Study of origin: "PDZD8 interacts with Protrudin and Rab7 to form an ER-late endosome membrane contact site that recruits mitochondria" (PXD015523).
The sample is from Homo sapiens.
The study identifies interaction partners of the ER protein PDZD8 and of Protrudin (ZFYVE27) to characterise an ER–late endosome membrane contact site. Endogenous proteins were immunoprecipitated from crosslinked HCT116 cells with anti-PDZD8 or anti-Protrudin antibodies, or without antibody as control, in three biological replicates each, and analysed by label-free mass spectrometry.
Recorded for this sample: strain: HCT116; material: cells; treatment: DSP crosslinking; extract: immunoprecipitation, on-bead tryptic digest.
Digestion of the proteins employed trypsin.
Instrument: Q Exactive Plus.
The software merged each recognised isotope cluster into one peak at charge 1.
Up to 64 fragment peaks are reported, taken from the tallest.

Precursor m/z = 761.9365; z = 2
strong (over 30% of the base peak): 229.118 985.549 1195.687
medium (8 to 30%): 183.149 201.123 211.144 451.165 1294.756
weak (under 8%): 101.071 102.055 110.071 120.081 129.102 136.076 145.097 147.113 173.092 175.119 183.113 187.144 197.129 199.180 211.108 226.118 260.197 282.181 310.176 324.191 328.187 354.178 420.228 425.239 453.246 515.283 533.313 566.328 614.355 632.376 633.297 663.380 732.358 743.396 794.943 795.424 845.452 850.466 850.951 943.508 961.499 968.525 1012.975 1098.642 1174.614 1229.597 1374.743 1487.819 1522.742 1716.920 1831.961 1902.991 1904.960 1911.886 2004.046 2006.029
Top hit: EVVPLPQQVLC(+57.02)LK
Chance of being right: 0.99
Modifications: carbamidomethylation on C11
Elemental formula: C69H119N17O19S
Monoisotopic mass: 1521.8589 Da
Backbone bonds with an ion: 9 of 12
From protein: Probable E3 ubiquitin-protein ligase HERC1 (HERC1, Q15751)
Taxon: Homo sapiens
Measured neutral mass: 1521.858 Da
Fragment ions:
immonium Q	101.07
a1	102.06
y1-H2O	129.10
y1	147.11
internal PL-CO	183.15
internal VP	197.13
a2	201.12
b2-H2O	211.11
internal PL	211.14
internal PQ	226.12
b2	229.12
y2	260.20
b3-H2O	310.18
b3	328.19
internal PQQ	354.18
y3	420.23
b4	425.24
internal PQQV	453.25
y4	533.31
internal PQQVL	566.33
y5	632.38
internal PLPQQV	663.38
y8-NH3	968.53
y8	985.55
y9	1098.64
y10	1195.69
y11	1294.76